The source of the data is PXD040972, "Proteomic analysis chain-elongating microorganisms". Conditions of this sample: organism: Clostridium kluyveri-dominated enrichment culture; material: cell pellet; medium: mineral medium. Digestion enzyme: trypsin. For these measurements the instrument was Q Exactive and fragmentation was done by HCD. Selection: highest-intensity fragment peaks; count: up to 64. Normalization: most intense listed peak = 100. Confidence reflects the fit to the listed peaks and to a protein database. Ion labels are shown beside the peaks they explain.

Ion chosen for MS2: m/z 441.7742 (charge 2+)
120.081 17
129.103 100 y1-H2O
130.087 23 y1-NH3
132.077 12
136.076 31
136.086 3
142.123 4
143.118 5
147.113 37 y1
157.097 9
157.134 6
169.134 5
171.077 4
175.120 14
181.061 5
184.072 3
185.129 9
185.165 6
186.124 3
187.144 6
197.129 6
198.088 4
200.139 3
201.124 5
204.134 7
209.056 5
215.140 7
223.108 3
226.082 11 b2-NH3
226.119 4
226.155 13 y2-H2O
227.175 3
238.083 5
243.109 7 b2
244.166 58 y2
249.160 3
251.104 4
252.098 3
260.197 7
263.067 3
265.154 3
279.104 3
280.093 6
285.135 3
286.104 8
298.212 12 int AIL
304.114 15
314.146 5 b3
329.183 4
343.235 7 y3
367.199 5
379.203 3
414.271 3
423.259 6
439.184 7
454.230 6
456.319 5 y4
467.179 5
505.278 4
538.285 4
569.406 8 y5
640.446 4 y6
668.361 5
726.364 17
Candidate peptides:
  NQAILVPK | 99%
Molecular formula: C40H71N11O11
Mass error: +0.4 ppm
Explained intensity: 47%
Backbone bonds with an ion: 6 of 7
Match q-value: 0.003
Precursor neutral mass: 881.534 Da